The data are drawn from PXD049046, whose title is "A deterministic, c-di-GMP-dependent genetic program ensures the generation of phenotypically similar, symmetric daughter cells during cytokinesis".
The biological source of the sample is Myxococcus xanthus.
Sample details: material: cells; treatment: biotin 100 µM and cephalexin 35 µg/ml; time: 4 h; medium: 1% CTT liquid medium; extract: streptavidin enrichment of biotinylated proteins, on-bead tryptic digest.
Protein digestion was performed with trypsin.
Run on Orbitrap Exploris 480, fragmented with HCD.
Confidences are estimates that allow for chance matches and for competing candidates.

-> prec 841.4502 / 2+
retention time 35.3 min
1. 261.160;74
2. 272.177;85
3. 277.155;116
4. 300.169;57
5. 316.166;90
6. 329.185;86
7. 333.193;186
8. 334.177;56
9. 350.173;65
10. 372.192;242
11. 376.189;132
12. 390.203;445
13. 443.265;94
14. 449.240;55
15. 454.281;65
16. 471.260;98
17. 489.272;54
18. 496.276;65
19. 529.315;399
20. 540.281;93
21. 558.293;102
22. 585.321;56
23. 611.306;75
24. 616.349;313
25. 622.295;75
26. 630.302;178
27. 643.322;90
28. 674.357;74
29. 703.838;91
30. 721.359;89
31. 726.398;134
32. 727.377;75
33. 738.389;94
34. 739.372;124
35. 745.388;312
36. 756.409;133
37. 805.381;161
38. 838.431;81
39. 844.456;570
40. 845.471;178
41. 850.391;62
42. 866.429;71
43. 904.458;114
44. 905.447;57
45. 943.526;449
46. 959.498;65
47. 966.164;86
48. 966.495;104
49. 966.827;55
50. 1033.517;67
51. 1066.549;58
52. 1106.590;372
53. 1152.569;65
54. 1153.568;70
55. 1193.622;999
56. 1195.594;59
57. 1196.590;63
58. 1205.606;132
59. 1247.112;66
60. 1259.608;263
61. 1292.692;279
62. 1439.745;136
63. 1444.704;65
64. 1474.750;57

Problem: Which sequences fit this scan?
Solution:
- ELFVSYVVESPVWK	probable, 90%

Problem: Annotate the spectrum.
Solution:
m/z 1193.622: y(10)
m/z 844.456: y(7)
m/z 943.526: y(8)
m/z 390.203: b(3)
m/z 529.315: y(4)
m/z 1106.590: y(9)
m/z 616.349: y(5)
m/z 745.388: y(6)
m/z 1292.692: y(11)
m/z 372.192: b(3)-H2O
m/z 333.193: y(2)
m/z 1439.745: y(12)
m/z 739.372: b(6)
m/z 558.293: b(5)-H2O
m/z 471.260: b(4)-H2O
m/z 316.166: y(2)-NH3
m/z 721.359: b(6)-H2O
m/z 838.431: b(7)
m/z 727.377: y(6)-H2O
m/z 261.160: internal-LF
m/z 1153.568: b(10)
m/z 350.173: internal-VSY
m/z 1066.549: b(9)
m/z 334.177: internal-FVS
m/z 449.240: internal-VSYV
m/z 489.272: b(4)

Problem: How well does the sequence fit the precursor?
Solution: A theoretical m/z of 841.4454 puts the error at +5.7 ppm.